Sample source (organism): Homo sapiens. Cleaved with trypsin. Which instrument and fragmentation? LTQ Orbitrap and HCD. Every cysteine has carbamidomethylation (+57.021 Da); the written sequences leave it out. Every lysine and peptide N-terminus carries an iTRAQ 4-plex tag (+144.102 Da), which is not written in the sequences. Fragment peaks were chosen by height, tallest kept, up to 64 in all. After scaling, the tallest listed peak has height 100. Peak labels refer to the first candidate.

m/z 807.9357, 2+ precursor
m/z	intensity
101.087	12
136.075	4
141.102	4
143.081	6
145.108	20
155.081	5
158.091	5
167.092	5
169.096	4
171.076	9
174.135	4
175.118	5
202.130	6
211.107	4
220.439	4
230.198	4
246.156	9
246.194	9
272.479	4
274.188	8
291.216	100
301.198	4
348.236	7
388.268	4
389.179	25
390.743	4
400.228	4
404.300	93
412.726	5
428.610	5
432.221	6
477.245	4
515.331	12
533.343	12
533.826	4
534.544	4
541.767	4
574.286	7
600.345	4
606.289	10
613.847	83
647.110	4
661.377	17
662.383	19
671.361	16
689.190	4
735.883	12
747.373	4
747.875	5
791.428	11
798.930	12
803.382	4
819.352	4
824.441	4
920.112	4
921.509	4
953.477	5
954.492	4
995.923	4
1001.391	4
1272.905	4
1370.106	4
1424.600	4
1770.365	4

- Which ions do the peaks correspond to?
  291.22,y1 +K
404.30,y2 +I
533.34,y3 +E
662.38,y4 +E
791.43,y5 +E
954.49,y6 +Y
613.85,y7++ +K
671.36,y8++ +D
389.18,b2 +ED
661.38,b3 +K
824.44,b4 +Y
412.73,b4++
953.48,b5 +E
477.25,b5++
541.77,b6++ +E
606.29,b7++ +E
274.19,y1-NH3
515.33,y3-H2O
246.16,a1
798.93,prec-H2O++
136.08,Y immonium
145.11,whole tag

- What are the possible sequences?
  #1 EDKYEEEIK	firm

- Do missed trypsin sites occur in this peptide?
  It contains 1, located after K3.

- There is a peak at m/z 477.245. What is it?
  The peak at m/z 477.245 comes from b5++, that is, the first 5 residues (EDKYE), charge 2+.